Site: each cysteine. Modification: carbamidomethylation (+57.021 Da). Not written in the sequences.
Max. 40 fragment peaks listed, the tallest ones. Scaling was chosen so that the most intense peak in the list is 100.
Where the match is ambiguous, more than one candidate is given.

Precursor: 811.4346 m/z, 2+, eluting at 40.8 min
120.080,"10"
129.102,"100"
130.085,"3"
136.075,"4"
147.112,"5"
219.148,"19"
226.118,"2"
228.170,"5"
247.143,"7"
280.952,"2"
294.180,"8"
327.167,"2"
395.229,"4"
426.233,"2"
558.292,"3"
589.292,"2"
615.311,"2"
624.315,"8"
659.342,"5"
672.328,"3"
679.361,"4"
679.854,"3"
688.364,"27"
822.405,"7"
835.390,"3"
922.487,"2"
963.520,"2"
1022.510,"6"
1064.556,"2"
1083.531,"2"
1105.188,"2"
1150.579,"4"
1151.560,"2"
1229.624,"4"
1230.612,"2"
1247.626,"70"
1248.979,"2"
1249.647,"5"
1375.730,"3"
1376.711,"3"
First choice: FVKPQTVYTYTFK
Estimated probability: 0.99
PTMs: none; Elemental formula: C80H116N16O20; Theoretical neutral mass: 1620.8552 Da; Explained intensity: 92%; Bonds covered: 10 of 12; Measured neutral mass: 1620.855 Da
Identified fragments: {"120.080": "imm(F)", "129.102": "y1-18", "130.085": "y1-17", "136.075": "imm(Y)", "147.112": "y1", "219.148": "a2", "226.118": "internal PQ", "228.170": "internal VK", "247.143": "b2", "294.180": "y2", "327.167": "internal PQT", "395.229": "y3", "426.233": "internal PQTV", "558.292": "y4", "615.311": "y10-18^2", "624.315": "y10^2", "659.342": "y5", "679.361": "y11-18^2", "679.854": "y11-17^2", "688.364": "y11^2", "822.405": "y6", "963.520": "b8", "1022.510": "y8", "1150.579": "y9", "1229.624": "y10-18", "1230.612": "y10-17", "1247.626": "y10", "1375.730": "y11"}

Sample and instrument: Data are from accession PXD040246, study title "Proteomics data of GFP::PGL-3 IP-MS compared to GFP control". The material is from Caenorhabditis elegans. The sample: material: embryos; treatment: heat stress (26 °C); extract: GFP-Trap immunoprecipitation. Proteolytic enzyme: trypsin. Recorded with HCD fragmentation (instrument: Orbitrap Exploris 480).